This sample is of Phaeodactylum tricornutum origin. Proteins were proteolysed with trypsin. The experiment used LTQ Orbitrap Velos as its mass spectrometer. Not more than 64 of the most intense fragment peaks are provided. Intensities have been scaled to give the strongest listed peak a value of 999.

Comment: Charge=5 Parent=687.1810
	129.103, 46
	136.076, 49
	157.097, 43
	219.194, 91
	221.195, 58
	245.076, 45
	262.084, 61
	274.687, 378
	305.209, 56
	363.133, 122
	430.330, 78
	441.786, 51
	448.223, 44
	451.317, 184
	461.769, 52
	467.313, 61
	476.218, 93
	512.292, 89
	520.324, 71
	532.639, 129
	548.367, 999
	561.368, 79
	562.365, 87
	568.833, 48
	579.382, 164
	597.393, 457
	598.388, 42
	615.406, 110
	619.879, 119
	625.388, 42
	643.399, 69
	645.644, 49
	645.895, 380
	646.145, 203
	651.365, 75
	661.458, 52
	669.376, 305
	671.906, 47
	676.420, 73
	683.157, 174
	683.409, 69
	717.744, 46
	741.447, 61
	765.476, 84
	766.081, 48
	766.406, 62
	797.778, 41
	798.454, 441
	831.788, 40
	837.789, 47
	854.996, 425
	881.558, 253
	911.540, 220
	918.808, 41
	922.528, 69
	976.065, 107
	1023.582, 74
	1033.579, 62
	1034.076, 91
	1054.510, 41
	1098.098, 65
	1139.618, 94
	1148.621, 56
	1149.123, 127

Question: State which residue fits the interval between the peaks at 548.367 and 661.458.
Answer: The gap comes to 113.091. The residue that fits is leucine or isoleucine (L/I), residue mass 113.084.

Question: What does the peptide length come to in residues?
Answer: Peptide length = 23 residues.

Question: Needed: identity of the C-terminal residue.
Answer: K (lysine).

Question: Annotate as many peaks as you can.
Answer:
y1 +K(itraq8)	451.317
y2 +P	548.367
y2++	274.687
y3 +I	661.458
y6 +GGM(ox)	922.528
y6++	461.769
y7 +T	1023.582
y7++	512.292
y8++ +I	568.833
b5++	562.365
b6++ +D	619.879
b7++ +I	676.420
b9++ +ED	798.454
b10++ +L	854.996
b11++ +I	911.540
b12++ +E	976.065
b13++ +D	1033.579
b14++ +E	1098.098
b15++ +T	1148.621
b15-H2O++	1139.618
int(ED)	245.076
int(GGM(ox))	262.084
int(TGGM(ox))	363.133
tag ion	305.209
b13++ isotope	1034.076
b15++ isotope	1149.123

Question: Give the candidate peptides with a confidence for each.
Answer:
* (itraq8)-SLSVK(itraq8)DIEDLIEDETITGGM(ox)IPK(itraq8) [0.99]

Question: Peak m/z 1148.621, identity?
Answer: For m/z 1148.621, the assignment is b15++: the first 15 residues (SLSVKDIEDLIEDET), charge 2+.

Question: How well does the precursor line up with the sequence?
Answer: The error is -5.8 ppm relative to the theoretical m/z of 687.1850.

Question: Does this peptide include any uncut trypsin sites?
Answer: No cut occurred after K5, so the count is 1.